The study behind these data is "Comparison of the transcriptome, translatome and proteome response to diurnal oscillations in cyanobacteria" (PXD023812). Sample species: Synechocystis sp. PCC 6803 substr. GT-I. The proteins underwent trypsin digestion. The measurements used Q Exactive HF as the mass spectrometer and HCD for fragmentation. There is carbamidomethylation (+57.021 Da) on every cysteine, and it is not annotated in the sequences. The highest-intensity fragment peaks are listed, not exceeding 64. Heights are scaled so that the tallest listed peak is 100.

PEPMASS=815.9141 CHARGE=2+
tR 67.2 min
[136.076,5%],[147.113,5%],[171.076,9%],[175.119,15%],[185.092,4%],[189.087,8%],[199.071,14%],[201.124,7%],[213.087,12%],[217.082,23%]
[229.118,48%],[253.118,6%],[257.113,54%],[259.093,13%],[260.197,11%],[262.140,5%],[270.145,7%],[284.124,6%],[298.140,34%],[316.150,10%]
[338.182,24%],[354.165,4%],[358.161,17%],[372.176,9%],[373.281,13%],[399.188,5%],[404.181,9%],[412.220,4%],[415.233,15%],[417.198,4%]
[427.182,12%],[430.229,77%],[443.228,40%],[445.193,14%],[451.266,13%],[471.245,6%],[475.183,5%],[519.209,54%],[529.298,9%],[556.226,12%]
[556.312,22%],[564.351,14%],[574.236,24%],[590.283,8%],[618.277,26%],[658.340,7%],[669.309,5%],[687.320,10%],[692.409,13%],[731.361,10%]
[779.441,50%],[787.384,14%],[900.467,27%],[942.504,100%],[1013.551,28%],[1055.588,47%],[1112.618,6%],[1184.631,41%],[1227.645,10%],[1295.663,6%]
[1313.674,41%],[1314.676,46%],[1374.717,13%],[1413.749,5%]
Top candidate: [+26.0157]-TEFDVILEEVPADK (85%)
Mods: an acetaldehyde adduct on the N-terminus; Precursor mass error: -0.1 ppm; Intensity explained: 38%; Backbone bonds with an ion: 11 of 13; Source protein: Large ribosomal subunit protein bL12 (rplL, P23349); Residues: 59-72; Precursor neutral mass: 1629.814 Da; Residues the ladder does not order: T1-E2, P11-A12
Assigned peaks: 147.11 = y1 +K, 262.14 = y2 +D, 430.23 = y4 +PA, 529.30 = y5 +V, 658.34 = y6 +E, 787.38 = y7 +E, 900.47 = y8 +L, 1013.55 = y9 +I, 1112.62 = y10 +V, 1227.65 = y11 +D, 1374.72 = y12 +F, 257.11 = b2 +[+26.0157]-TE, 404.18 = b3 +F, 519.21 = b4 +D, 618.28 = b5 +V, 731.36 = b6 +I, 316.15 = y3-NH3, 412.22 = y4-H2O, 229.12 = a2, 590.28 = a5, 284.12 = int(PAD), 354.17 = int(LEE-H2O), 358.16 = int(EEV), 372.18 = int(LEE), 471.25 = int(LEEV)